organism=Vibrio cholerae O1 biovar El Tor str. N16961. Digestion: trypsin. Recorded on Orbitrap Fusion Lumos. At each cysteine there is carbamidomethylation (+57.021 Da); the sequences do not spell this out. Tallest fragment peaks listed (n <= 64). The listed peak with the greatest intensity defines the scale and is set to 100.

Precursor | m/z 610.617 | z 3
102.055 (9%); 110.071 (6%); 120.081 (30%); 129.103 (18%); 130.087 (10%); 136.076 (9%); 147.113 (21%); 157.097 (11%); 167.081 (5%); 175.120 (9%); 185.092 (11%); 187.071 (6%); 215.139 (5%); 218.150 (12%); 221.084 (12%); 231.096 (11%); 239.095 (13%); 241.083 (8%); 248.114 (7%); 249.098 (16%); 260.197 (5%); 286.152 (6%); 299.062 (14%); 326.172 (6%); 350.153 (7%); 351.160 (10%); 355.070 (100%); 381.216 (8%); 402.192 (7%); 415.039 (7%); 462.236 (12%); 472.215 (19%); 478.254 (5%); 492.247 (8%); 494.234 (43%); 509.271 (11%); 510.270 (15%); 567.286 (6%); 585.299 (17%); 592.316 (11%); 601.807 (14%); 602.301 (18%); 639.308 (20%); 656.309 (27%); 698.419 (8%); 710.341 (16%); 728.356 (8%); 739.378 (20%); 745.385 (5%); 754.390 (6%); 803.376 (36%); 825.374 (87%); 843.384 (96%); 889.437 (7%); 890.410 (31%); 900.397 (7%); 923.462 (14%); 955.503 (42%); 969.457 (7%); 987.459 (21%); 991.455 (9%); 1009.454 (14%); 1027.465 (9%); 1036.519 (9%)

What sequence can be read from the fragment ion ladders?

The precursor has m/z 610.617 and charge 3+, which gives a neutral mass of 1828.829 Da.

Beginning at water plus a proton (19.018), read the y ions from the C-terminus:
y1 147.113: +128.095 = K
y2 218.150: +71.037 = A
y3 381.216: +163.066 = Y
y4 509.271: +128.055 = Q
y5 656.309: +147.038 = M(+15.99)
y6 803.376: +147.067 = F
y7 890.410: +87.034 = S
y8 987.459: +97.049 = P
Remaining mass between the last y ion and MH+: 842.38 = an unresolved gap

b series, reading in from the N-terminus, initial value a proton (1.007):
b ion 728.356: +727.349 = an unresolved gap
b ion 843.384: +115.028 = D
b ion 1027.465: +184.081 = a gap that fits P + S (order open)

These steps get as far as [727.349 Da]DPSFM(ox)QYAK, leaving the gaps open.

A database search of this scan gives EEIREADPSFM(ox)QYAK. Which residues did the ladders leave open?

Gap 727.349 -> EEIREA (727.350)
Calculated mass 1828.830 Da; observed 1828.829 Da.

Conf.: 99%
Annotated peaks: 147.113: y1 +K, 218.150: y2 +A, 381.216: y3 +Y, 509.271: y4 +Q, 656.309: y5 +M(ox), 803.376: y6 +F, 402.192: y6^2, 890.410: y7 +S, 987.459: y8 +P, 494.234: y8^2, 728.356: b6, 843.384: b7 +D, 1027.465: b9 +PS, 129.103: y1-H2O, 130.087: y1-NH3, 492.247: y4-NH3, 739.378: y6-CH4SO, 923.462: y8-CH4SO, 969.457: y8-H2O, 462.236: y8-CH4SO^2, 241.083: b2-H2O, 510.270: b4-H2O, 639.308: b5-H2O, 710.341: b6-H2O, 825.374: b7-H2O, 1009.454: b9-H2O, 102.055: a1, 231.096: a2, 157.097: internal PS-CO, 167.081: internal PS-H2O, 185.092: internal PS, 187.071: internal AD, 286.152: internal RE, 472.215: internal READ, 120.081: immonium F, 136.076: immonium Y